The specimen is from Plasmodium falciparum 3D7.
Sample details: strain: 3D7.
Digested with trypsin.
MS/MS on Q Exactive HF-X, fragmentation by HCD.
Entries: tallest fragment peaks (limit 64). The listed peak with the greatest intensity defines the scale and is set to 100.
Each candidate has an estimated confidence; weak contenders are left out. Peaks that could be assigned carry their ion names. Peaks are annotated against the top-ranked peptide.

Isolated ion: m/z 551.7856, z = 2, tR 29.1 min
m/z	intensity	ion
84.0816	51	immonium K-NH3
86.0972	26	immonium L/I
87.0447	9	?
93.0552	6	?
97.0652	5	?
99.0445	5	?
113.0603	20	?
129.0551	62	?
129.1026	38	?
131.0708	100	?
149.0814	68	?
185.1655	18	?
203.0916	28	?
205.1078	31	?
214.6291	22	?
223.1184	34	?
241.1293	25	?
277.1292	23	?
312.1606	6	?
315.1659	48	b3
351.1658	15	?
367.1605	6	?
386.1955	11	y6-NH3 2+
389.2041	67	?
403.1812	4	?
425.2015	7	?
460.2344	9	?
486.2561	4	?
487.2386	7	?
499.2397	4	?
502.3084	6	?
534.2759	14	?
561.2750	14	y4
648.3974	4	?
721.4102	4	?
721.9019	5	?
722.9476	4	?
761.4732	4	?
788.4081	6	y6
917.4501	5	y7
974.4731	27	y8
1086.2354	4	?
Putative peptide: KGENIWEAR (prob. 0.99)
Chemical formula: C48H75N15O15; Share of listed intensity explained: 22%; Bond coverage: 4 of 8; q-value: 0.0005; Source protein: RNA-binding protein, putative (PF3D7_1110400, Q8IIQ7); Measured neutral mass: 1101.557 Da; Order not fixed by the main ion series: N4-I5, W6-R9